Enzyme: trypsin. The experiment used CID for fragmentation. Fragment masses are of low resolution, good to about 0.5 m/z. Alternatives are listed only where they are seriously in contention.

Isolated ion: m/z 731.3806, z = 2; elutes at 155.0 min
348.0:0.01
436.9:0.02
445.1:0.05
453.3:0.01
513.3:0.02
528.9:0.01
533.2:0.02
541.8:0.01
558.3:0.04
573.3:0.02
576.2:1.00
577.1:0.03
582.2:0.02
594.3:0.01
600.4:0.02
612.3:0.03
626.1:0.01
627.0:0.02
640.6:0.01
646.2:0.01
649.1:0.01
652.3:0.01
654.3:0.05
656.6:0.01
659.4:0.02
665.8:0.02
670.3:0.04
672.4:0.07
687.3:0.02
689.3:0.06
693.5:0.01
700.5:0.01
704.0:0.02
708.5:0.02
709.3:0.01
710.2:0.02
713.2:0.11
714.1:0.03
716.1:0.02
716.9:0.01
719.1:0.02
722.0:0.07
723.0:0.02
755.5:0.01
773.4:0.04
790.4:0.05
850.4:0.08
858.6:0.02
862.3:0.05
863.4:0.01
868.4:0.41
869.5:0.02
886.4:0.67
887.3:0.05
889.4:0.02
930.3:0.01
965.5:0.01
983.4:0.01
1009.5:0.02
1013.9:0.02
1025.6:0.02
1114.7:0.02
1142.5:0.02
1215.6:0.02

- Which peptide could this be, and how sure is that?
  {"ESKVEVTIPMTDL": 0.99}

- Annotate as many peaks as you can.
  576.2 = y5, 577.1 = y5 iso1, 654.3 = b6-H2O, 665.8 = b12 2+, 672.4 = b6, 689.3 = y6, 773.4 = b7, 790.4 = y7, 868.4 = b8-H2O, 886.4 = b8, 887.3 = b8 iso1, 889.4 = y8, 1114.7 = b10